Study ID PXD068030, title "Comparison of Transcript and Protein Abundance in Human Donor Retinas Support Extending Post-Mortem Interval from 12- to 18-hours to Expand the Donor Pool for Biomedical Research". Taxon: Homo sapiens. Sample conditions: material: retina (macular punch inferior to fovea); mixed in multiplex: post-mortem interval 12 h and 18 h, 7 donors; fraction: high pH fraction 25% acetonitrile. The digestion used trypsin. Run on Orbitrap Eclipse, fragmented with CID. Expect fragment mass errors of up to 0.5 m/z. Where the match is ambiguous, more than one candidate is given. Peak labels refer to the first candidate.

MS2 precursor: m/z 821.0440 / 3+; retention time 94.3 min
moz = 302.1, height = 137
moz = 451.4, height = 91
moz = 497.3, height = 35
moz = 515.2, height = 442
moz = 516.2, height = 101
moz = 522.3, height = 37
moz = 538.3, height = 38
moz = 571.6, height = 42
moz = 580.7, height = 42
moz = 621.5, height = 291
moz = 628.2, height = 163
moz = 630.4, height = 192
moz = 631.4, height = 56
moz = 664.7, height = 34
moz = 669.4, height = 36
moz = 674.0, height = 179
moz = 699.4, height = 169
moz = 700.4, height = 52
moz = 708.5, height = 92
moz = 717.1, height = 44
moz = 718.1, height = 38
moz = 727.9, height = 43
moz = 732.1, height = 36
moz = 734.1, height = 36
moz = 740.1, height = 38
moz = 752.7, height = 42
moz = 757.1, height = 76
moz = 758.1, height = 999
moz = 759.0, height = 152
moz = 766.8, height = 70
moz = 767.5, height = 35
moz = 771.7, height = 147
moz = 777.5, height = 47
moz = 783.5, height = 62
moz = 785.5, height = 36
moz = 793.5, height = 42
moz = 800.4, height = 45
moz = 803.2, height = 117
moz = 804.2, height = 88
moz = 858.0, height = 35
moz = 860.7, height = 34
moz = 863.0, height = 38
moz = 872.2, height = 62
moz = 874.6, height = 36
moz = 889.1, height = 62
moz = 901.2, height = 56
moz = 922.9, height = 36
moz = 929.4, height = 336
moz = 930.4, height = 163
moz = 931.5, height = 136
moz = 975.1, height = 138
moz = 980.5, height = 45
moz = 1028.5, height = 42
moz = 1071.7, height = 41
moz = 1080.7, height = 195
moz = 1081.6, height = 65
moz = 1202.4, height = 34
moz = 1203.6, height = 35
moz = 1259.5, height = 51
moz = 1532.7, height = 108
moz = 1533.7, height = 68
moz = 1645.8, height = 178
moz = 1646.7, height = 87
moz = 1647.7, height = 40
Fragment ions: y2 +PW 302.1, y8 929.4, y9 +V 1028.5, y11 +SS 1202.4, b8 1259.5, b8++ 630.4, b9++ +S 674.0, b11 +SV 1532.7, b11++ 766.8, b12 +L 1645.8, b13++ +P 872.2, b15++ +GC[Carbamidomethyl] 980.5, b17++ +AE 1080.7, b2-H2O 515.2, b10-H2O++ 708.5, b11-H2O++ 758.1, b13-H2O++ 863.0, b17-H2O++ 1071.7, b2-H2O isotope 516.2, y8 isotope 930.4, b12 isotope 1646.7
Proposed sequence: [TMTpro]-DLC[Carbamidomethyl]GC[Carbamidomethyl]YSVSSVLPGC[Carbamidomethyl]AEPW
Probability: 0.90
Close rivals: -
Calculated monoisotopic mass: 2460.1084 Da
Precursor mass error: +0.7 ppm
Backbone bonds with an ion: 8 of 18
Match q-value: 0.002
Cleavage: one end was not made by the enzyme
Order not fixed by the main ion series: D1-V8, G14-C15, A16-E17, P18-W19